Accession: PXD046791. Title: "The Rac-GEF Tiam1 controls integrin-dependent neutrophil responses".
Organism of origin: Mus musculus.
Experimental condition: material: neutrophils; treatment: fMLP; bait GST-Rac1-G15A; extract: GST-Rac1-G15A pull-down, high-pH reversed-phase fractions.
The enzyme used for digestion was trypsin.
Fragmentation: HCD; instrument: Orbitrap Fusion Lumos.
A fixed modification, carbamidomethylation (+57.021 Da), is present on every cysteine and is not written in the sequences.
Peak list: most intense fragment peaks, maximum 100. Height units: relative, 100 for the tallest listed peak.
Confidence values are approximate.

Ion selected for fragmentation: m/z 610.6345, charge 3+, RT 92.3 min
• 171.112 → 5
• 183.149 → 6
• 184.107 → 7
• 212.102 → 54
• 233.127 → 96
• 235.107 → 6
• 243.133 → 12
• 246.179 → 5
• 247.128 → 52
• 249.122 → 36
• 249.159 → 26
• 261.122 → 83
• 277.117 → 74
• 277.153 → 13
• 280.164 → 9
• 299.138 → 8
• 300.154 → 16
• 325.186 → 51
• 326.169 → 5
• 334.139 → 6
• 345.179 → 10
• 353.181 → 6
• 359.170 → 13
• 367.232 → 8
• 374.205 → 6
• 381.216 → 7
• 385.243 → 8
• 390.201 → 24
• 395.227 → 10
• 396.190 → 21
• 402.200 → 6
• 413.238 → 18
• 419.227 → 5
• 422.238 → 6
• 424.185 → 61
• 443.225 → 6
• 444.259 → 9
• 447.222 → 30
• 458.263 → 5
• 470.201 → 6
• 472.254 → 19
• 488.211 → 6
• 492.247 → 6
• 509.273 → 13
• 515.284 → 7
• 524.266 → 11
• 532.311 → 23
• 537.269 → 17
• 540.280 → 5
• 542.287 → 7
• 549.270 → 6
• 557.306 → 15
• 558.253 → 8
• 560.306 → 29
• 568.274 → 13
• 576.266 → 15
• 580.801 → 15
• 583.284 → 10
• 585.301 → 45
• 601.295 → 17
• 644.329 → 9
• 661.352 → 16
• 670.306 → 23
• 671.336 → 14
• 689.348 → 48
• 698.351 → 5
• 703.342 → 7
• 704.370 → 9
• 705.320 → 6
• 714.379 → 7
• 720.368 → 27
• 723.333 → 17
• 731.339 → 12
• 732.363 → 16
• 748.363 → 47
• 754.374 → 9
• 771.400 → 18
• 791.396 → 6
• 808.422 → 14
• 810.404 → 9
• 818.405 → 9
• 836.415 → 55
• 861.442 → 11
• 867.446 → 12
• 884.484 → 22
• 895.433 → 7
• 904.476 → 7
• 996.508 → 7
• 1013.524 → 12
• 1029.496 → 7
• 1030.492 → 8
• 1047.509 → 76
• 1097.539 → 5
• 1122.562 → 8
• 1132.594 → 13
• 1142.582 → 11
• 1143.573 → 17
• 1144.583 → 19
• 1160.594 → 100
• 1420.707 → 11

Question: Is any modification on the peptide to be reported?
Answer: No.

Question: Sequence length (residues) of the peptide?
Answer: Peptide length = 15 residues.

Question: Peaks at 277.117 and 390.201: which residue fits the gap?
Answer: The gap equals 113.084 and corresponds to leucine or isoleucine (L/I), which has a residue mass of 113.084.

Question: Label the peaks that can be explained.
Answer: y_2 at 247.128; y_5 at 670.306; b_2 at 277.117; b_3 at 390.201; b_4 at 447.222; b_5 at 560.306; b_6 at 689.348; b_7 at 836.415; b_9 at 1047.509; b_10 at 1160.594; b_12 at 1420.707; b_6-H2O at 671.336; b_7-H2O at 818.405; b_9-H2O at 1029.496; b_9-NH3 at 1030.492; b_10-H2O at 1142.582; b_10-NH3 at 1143.573; a_2 at 249.122; a_4 at 419.227; a_5 at 532.311; a_6 at 661.352; a_7 at 808.422; a_10 at 1132.594; int ELG at 300.154; int PNL at 325.186; int FPN at 359.170; int LPY at 374.205; int ELGL at 413.238; int PNLP at 422.238; int PYY at 424.185; int FPNL at 472.254; int EFPN at 488.211; int LPYY at 537.269; int PNLPY at 585.301; int PNLPYY at 748.363; b_10-NH3 M+1 at 1144.583

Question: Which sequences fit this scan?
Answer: FELGLEFPNLPYYID
Reliability: 99%
Alternatives: n/a

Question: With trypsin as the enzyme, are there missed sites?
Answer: Count: 0.

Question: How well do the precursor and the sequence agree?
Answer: By calculation the m/z is 610.6381, which means an error of -5.8 ppm.

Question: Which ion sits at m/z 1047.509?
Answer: The signal at m/z 1047.509 is annotated b_9: the first 9 residues (FELGLEFPN), charge 1+.

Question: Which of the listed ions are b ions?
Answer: b2, b3, b4, b5, b6, b7, b9, b10 and b12.